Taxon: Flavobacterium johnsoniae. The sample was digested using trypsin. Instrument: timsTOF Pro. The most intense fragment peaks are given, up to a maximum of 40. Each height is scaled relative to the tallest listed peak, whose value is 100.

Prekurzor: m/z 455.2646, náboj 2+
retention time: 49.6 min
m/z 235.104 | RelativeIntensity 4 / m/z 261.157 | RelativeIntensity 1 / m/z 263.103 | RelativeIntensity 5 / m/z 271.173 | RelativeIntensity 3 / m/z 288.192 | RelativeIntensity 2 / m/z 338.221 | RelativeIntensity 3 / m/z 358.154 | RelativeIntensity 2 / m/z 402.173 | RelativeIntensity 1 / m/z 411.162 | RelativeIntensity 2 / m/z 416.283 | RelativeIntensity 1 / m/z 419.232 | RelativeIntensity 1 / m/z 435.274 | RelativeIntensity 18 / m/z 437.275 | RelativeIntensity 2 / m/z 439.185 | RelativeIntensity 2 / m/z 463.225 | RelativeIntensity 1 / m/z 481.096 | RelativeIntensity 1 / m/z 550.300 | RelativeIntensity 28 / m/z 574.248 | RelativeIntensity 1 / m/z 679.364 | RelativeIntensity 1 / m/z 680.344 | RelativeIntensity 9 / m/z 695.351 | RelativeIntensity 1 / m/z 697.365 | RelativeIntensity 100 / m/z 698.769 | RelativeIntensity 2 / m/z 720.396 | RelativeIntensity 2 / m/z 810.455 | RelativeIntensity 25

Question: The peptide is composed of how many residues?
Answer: It has 7 residues.

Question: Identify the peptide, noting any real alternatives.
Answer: VLFDFLR
Assignment confidence: near certain

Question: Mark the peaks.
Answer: 697.365 is y5 | 550.300 is y4 | 810.455 is y6 | 435.274 is y3 | 680.344 is y5-NH3 | 263.103 is int FD | 271.173 is y2-NH3 | 679.364 is y5-H2O